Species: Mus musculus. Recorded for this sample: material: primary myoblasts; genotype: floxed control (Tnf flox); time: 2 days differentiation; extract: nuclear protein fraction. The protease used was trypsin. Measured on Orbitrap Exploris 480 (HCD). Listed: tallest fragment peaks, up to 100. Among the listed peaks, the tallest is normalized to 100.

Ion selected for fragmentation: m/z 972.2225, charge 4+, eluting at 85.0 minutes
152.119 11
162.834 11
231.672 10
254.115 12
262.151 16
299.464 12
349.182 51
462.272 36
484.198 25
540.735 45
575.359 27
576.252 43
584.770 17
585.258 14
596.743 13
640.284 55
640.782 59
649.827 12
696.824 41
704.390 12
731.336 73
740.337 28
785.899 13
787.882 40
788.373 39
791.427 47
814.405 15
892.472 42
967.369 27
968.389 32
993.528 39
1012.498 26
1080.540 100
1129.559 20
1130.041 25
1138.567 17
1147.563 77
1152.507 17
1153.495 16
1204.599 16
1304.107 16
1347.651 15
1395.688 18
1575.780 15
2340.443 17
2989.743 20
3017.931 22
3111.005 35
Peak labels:
* 262.151 = y(2)+ +SR
* 349.182 = y(3)+ +S
* 462.272 = y(4)+ +L
* 575.359 = y(5)+ +L
* 704.390 = y(6)+ +E
* 791.427 = y(7)+ +S
* 892.472 = y(8)+ +T
* 993.528 = y(9)+ +T
* 1080.540 = y(10)+ +S
* 1395.688 = y(13)+ +DSL
* 1147.563 = y(22)++
* 967.369 = b(8)+
* 484.198 = b(8)++
* 540.735 = b(9)++ +L
* 576.252 = b(10)++ +A
* 640.284 = b(11)++ +Q
* 696.824 = b(12)++ +L
* 740.337 = b(13)++ +S
* 1138.567 = y(22)-H2O++
* 731.336 = b(13)-H2O++
* 787.882 = b(14)-H2O++
* 788.373 = b(14)-NH3++
* 640.782 = b(11)++ isotope
Matches:
  HSHDDMMLLAQLSLPSSPSSLNEDSLSTTSELLSSR (strong)
Modified residues: none
Elemental formula: C161H265N45O62S2
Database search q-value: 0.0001
Observed mass: 3884.861 Da
Residues whose order the peaks leave open: H1-L8, P15-E23, D24-L26, S35-R36